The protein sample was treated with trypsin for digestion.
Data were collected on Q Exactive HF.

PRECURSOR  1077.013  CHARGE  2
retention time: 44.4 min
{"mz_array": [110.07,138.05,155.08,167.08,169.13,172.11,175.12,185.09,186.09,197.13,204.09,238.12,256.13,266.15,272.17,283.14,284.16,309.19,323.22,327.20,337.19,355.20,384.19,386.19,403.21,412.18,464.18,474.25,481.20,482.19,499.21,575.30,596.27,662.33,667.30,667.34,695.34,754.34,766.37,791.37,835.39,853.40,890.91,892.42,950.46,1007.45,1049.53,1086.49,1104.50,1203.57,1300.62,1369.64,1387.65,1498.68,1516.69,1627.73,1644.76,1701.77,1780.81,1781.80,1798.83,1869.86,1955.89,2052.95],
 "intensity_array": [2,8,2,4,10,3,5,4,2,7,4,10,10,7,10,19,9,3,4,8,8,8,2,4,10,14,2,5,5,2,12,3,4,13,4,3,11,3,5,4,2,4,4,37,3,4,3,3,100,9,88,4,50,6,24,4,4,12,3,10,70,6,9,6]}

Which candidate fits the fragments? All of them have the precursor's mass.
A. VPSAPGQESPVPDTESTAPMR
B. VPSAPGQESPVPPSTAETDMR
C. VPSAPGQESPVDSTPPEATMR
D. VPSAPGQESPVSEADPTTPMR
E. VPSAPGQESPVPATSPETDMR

The answer is VPSAPGQESPVPDTESTAPMR, option A. Tally of matched b and y ions: 24 for A, 18 for B, 17 for C, 18 for D and 18 for E.

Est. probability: 99%
Fragment ions: 175.12 is y1+; 403.21 is y3+; 474.25 is y4+; 575.30 is y5+; 662.33 is y6+; 791.37 is y7+; 892.42 is y8+; 1007.45 is y9+; 1104.50 is y10+; 1203.57 is y11+; 1300.62 is y12+; 1387.65 is y13+; 1516.69 is y14+; 1644.76 is y15+; 1701.77 is y16+; 1798.83 is y17+; 1869.86 is y18+; 197.13 is b2+; 284.16 is b3+; 355.20 is b4+; 766.37 is b8+; 853.40 is b9+; 950.46 is b10+; 1049.53 is b11+; 386.19 is y3-NH3+; 1086.49 is y10-H2O+; 1369.64 is y13-H2O+; 1498.68 is y14-H2O+; 1627.73 is y15-NH3+; 1780.81 is y17-H2O+; 1781.80 is y17-NH3+; 890.91 is y17-H2O++; 266.15 is b3-H2O+; 337.19 is b4-H2O+; 835.39 is b9-H2O+; 169.13 is a2+; 327.20 is a4+; 155.08 is int. PG; 167.08 is int. PS-H2O; 185.09 is int. PS; 186.09 is int. GQ; 238.12 is int. PSA-H2O; 256.13 is int. PSA; 283.14 is int. PGQ; 412.18 is int. PGQE; 499.21 is int. PGQES; 596.27 is int. PGQESP